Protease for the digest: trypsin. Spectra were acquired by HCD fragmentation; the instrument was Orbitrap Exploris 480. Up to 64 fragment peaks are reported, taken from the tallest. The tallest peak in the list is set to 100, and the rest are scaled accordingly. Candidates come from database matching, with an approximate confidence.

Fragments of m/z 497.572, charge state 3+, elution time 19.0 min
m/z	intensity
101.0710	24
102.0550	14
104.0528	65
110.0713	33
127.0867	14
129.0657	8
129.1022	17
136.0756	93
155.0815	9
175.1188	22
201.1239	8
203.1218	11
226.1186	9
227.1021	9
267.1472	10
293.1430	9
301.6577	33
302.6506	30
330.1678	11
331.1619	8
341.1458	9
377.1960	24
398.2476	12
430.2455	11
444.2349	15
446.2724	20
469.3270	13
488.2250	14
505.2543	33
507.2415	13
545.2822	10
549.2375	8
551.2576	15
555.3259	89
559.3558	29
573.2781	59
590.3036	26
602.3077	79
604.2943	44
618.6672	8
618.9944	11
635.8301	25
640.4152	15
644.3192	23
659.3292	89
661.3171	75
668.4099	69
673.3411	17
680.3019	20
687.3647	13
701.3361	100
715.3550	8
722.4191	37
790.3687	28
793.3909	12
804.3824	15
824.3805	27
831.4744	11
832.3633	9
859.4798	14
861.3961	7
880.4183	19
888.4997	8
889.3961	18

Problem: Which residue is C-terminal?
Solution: It is arginine (R).

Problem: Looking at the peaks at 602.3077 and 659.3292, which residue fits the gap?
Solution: The separation is 57.0215, consistent with glycine (G) at residue mass 57.0215.

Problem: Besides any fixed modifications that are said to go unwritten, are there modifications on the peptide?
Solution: None.

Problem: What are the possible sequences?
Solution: RWTEQMGPQMAR - 99%

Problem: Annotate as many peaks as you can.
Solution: b5 701.3361, y6 659.3292, y5 602.3077, immonium M 104.0528, b4 573.2781, y5^2 301.6577, y4 505.2543, y7 790.3687, y3 377.1960, immonium Q 101.0710, y1 175.1188, b7 889.3961, a5 673.3411, b3 444.2349, y4-17 488.2250, immonium E 102.0550, y6^2 330.1678, a4 545.2822, y5-17^2 293.1430
Further peaks fit a co-eluting peptide: GRIVEIYGPESSGK, charge 3, m/z 497.93; its peaks: y5 507.2415, b5 555.3259, y6 604.2943, y7 661.3171, b6 668.4099, y8 824.3805, b7 831.4744